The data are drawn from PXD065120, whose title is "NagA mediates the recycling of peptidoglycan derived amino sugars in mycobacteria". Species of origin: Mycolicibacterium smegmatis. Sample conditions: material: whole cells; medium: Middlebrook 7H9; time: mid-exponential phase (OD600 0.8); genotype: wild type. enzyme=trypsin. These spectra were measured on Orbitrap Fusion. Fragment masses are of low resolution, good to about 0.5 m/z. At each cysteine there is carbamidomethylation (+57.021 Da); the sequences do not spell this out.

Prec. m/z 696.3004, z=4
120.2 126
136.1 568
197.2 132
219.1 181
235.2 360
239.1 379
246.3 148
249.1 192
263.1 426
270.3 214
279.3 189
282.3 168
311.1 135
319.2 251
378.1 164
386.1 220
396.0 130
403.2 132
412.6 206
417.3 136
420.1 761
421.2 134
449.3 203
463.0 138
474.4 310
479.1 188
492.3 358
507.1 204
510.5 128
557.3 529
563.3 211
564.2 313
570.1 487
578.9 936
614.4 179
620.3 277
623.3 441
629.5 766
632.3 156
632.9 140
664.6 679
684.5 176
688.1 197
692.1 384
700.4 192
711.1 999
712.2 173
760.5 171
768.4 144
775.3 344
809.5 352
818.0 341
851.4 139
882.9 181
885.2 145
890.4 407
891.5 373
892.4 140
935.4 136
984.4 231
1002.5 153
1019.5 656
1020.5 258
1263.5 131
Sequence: QSLHDFGTDFDVYTHEDSMHTSGR, probability 0.99
Mods: none; Chemical formula: C118H168N34O43S; Calculated mass: 2781.1725 Da; Source protein: Arginine--tRNA ligase (argS, Q9X5M0); Residues: 240-263; Measured neutral mass: 2781.172 Da; Residues the ladder does not order: Q1-F10, S18-M19, S22-R24
Peak identities: 120.2 immonium F, 136.1 immonium Y, 279.3 y5++, 311.1 b3-H2O, 319.2 y3, 403.2 y4-NH3, 420.1 y4, 421.2 y4 isotope, 449.3 b4-NH3, 474.4 y12+++, 510.5 y9++, 557.3 y5, 563.3 b5-H2O, 564.2 b5-NH3, 578.9 y10++, 629.5 y11++, 692.1 parent-H2O++++, 711.1 y12++, 760.5 y13++, 768.4 b7-NH3, 775.3 y7, 818.0 y14++, 890.4 y8, 984.4 b9-NH3, 1002.5 y9-NH3, 1019.5 y9, 1020.5 y9 isotope, 1263.5 b11